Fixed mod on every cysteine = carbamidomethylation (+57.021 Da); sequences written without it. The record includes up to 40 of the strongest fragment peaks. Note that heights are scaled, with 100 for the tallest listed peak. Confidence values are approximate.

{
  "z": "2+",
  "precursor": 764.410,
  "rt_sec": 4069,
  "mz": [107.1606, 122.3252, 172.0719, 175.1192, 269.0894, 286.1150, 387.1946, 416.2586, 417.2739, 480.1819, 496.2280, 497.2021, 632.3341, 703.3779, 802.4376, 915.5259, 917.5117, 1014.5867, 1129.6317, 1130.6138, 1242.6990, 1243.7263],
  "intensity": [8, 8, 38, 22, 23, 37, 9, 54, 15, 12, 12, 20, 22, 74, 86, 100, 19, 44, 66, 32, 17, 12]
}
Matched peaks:
y(1) +R 175.1192
y(4) +VAA 416.2586
y(6) +TD 632.3341
y(7) +A 703.3779
y(8) +V 802.4376
y(9) +L 915.5259
y(10) +V 1014.5867
y(11) +D 1129.6317
y(12) +L 1242.6990
b(2) +NG 172.0719
b(3) +N 286.1150
b(3)-NH3 269.0894
b(5)-NH3 497.2021
Putative IDs:
  NGNLDVLVATDVAAR (99%)
Mods: none
Formula: C64H110N20O23
Matched intensity: 82%
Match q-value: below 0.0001
Source protein: DEAD-box ATP-dependent RNA helicase CshA (cshA, P0A4D7)
Location: 287-301
Protein's organism: Streptococcus pneumoniae

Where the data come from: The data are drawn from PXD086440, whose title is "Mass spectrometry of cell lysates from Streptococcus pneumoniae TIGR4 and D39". The study's record names Streptococcus pneumoniae TIGR4 and Streptococcus pneumoniae D39. Experimental condition: strain: D39; genotype: wild type; material: cell lysate; extract: size-exclusion fractions 4-5, >10 kDa, SDS-PAGE band. Digestion protease: trypsin. MS/MS acquired on Q Exactive HF.